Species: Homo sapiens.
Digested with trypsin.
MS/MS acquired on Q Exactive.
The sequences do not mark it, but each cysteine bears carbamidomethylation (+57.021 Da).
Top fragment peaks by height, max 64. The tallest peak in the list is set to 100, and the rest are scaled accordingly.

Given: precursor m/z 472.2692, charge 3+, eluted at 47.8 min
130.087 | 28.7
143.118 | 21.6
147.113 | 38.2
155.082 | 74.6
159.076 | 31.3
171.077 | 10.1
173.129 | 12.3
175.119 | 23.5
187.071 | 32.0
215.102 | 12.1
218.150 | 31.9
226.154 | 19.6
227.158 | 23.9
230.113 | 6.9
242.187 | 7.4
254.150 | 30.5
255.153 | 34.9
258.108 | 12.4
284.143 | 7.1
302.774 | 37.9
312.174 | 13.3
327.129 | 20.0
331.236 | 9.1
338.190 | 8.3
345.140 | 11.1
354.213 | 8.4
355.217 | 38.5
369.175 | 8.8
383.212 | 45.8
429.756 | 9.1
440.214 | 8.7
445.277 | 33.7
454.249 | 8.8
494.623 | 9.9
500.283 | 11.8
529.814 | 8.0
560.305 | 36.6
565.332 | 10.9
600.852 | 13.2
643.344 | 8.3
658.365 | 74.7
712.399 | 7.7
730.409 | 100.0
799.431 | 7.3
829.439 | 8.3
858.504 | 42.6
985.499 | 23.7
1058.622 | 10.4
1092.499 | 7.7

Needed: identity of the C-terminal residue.
K (lysine).

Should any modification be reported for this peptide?
Modified: yes (deamidation on N10).

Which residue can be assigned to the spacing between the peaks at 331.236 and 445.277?
Measured gap 114.041 versus residue mass 114.043: a match to asparagine (N).

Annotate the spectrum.
147.11 is y1; 218.15 is y2; 331.24 is y3; 445.28 is y4; 560.31 is y5; 730.41 is y7; 858.50 is y8; 429.76 is y8^2+; 1058.62 is y10; 529.81 is y10^2+; 565.33 is y11^2+; 600.85 is y12^2+; 658.37 is y13^2+; 215.10 is b2; 130.09 is y1-NH3; 159.08 is int AS; 187.07 is int DA; 230.11 is int AAS; 242.19 is int LK; 258.11 is int DAA; 345.14 is int DAAS

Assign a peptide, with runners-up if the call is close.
{"VDAASLKGLN(deam)NLAK": "95%"}

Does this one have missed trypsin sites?
1 altogether: after K7.

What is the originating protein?
Decorin (DCN, P07585), residues 236 to 249.

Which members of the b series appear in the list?
b2.

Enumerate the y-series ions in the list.
y1, y2, y3, y4, y5, y7, y8, y10, y11, y12 and y13.